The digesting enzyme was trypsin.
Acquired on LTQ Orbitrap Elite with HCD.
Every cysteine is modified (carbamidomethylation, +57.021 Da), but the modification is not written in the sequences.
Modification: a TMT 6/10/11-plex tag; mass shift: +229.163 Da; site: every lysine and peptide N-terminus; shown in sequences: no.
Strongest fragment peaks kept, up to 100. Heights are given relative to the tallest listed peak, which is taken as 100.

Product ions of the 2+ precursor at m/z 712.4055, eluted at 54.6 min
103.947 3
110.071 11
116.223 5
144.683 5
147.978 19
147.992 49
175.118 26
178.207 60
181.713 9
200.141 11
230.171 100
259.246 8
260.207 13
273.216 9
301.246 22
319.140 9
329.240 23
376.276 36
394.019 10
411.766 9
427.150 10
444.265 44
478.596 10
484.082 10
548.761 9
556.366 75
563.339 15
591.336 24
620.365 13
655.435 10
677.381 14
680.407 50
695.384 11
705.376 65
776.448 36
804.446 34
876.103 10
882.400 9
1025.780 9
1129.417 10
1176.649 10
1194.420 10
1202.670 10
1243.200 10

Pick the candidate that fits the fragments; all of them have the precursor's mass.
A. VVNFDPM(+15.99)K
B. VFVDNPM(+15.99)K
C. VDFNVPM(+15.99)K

Pick C, VDFNVPM(+15.99)K.

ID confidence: near certain
Peak assignments:
230.171: cleaved tag
301.246: a1
329.240: b1
376.276: y1
444.265: b2
556.366: y3-CH4SO
563.339: a3
591.336: b3
620.365: y3
655.435: y4-CH4SO
677.381: a4
680.407: precursor-CH4SO++
705.376: b4
776.448: a5
804.446: b5